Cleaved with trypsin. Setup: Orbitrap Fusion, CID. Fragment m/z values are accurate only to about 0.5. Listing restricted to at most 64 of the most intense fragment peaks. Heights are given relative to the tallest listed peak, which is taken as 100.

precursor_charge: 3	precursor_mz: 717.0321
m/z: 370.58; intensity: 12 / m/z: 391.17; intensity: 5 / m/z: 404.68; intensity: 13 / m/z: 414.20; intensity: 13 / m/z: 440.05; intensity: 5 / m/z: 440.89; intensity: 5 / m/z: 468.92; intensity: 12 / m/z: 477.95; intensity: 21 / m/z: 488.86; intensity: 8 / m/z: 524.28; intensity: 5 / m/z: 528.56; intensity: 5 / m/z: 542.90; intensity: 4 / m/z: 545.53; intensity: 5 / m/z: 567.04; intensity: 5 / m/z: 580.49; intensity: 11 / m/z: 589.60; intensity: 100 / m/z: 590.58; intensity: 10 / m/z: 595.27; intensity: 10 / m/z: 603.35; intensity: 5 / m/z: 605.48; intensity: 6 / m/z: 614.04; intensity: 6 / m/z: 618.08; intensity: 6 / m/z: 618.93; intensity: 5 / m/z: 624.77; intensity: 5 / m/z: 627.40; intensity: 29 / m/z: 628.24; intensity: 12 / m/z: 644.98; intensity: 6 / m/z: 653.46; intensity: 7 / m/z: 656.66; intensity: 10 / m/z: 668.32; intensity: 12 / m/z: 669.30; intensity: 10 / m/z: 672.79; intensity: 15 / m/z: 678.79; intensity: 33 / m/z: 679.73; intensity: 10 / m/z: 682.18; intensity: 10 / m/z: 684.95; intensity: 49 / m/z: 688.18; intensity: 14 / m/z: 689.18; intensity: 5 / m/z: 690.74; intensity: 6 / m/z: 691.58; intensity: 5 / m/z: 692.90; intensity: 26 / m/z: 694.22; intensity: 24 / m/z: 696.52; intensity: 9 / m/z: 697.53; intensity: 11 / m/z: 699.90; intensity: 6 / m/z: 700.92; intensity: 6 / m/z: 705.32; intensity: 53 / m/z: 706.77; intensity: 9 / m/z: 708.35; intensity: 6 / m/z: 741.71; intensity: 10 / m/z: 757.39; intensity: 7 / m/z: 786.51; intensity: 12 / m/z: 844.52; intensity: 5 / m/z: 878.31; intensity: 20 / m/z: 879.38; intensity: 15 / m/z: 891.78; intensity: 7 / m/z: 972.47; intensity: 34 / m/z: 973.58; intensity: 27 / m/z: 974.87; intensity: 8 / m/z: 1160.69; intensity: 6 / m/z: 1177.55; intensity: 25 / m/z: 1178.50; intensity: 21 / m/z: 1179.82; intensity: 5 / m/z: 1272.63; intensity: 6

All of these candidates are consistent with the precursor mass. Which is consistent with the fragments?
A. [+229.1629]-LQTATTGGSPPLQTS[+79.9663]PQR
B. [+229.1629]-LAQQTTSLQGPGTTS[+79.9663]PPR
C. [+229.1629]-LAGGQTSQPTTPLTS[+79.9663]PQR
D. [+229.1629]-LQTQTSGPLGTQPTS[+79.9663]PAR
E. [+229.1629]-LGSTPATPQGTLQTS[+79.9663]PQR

Selected: C, [+229.1629]-LAGGQTSQPTTPLTS[+79.9663]PQR. Series b and y, matched ions: 3 for A, 1 for B, 15 for C, 3 for D and 4 for E.

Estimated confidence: 0.90
Competing matches: [+229.1629]-LAGGQTSQPTTPLT[+79.9663]SPQR, probability 0.05
Assigned peaks, assuming the first:
  589.60 y10^2
  972.47 b8
  627.40 b11-18^2
  973.58 b8 M+1
  1177.55 y10
  1178.50 y10 M+1
  878.31 y7
  414.20 b2
  668.32 y5
  741.71 b13^2
  653.46 y11^2
  757.39 b6
  567.04 y4
  844.52 b7